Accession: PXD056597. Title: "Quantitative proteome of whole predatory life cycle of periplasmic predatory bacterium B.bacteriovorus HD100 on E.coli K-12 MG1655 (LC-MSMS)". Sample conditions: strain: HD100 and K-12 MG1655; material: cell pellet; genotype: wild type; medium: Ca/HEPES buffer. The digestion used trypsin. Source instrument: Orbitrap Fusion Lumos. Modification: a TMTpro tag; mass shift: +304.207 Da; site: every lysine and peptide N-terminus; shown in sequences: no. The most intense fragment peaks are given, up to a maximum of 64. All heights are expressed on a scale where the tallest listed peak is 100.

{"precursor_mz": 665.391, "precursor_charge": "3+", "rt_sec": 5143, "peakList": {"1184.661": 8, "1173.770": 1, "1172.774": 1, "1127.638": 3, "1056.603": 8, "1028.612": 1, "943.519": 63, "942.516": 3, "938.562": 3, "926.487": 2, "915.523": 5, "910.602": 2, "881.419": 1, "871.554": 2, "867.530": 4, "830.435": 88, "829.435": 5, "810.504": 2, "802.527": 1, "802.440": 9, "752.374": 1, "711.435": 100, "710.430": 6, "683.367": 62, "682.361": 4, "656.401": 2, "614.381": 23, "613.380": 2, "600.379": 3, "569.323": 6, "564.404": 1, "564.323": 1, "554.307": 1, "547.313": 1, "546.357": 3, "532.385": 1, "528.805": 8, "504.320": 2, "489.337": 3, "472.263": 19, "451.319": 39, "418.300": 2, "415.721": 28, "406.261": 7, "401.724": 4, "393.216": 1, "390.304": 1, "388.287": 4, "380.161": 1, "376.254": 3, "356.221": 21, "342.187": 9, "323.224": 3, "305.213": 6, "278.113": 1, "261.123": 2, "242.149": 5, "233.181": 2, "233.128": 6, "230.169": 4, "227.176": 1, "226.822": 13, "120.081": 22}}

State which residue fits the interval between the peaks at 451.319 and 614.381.
The residue matching the gap of 163.062 is tyrosine (Y), residue mass 163.063.

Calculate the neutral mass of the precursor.
Take the m/z, subtract 1.00728, multiply what remains by 3, and you get 1993.151 Da.

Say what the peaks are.
imm(F)	120.081
internal LI	227.176
internal PY-CO	233.128
internal IAG	242.149
internal PY	261.123
internal YN	278.113
cleaved tag	305.213
y3(2+)	356.221
b1	406.261
y1	451.319
b2	569.323
y2	614.381
y9(2+)	656.401
b3	683.367
y3	711.435
a4	802.440
y4	810.504
b4	830.435
y5	867.530
a5	915.523
b5-NH3	926.487
y6	938.562
b5	943.519
a6	1028.612
b6	1056.603
b7	1127.638
b8	1184.661

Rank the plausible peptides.
TYNFLIAGVPYK
ID confidence: 0.99
Other contenders: none close

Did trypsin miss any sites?
No, none.